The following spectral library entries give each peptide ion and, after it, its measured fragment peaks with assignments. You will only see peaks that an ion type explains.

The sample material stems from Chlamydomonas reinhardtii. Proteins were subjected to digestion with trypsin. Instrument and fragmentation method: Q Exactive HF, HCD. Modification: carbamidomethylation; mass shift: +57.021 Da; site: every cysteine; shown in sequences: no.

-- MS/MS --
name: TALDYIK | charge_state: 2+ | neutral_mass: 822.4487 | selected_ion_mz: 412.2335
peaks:
129.102 -- 12 [y1-H2O+]
130.086 -- 9 [y1-NH3+]
136.076 -- 53 [immonium Y]
145.097 -- 100 [a2+]
147.113 -- 22 [y1+]
155.081 -- 1 [b2-H2O+]
157.134 -- 6 [internal AL-CO]
173.092 -- 32 [b2+]
185.128 -- 3 [internal AL]
201.124 -- 1 [internal LD-CO]
229.118 -- 8 [internal LD]
242.186 -- 3 [y2-H2O+]
249.160 -- 12 [internal YI-CO]
251.103 -- 5 [internal DY-CO]
260.197 -- 17 [y2+]
268.165 -- 1 [b3-H2O+]
277.155 -- 2 [internal YI]
279.098 -- 7 [internal DY]
300.156 -- 9 [internal ALD]
392.181 -- 27 [internal LDY]
423.259 -- 13 [y3+]
463.218 -- 4 [internal ALDY]
505.263 -- 2 [internal LDYI]
538.287 -- 15 [y4+]
651.371 -- 24 [y5+]
722.410 -- 11 [y6+]
Estimated confidence: almost certain

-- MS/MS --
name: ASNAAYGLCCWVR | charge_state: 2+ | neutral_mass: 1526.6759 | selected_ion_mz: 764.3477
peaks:
136.076 -- 31 [immonium Y]
158.092 -- 17 [y1-NH3+]
159.077 -- 14 [b2+]
159.092 -- 40 [immonium W]
175.119 -- 47 [y1+]
255.108 -- 17 [b3-H2O+]
257.125 -- 33 [internal NAA]
273.118 -- 54 [b3+]
316.161 -- 19 [a4+]
326.145 -- 14 [b4-H2O+]
327.130 -- 15 [b4-NH3+]
344.156 -- 48 [b4+]
415.194 -- 24 [b5+]
780.329 -- 25 [y5+]
950.433 -- 100 [y7+]
1113.497 -- 95 [y8+]
1184.534 -- 47 [y9+]
Estimated confidence: almost certain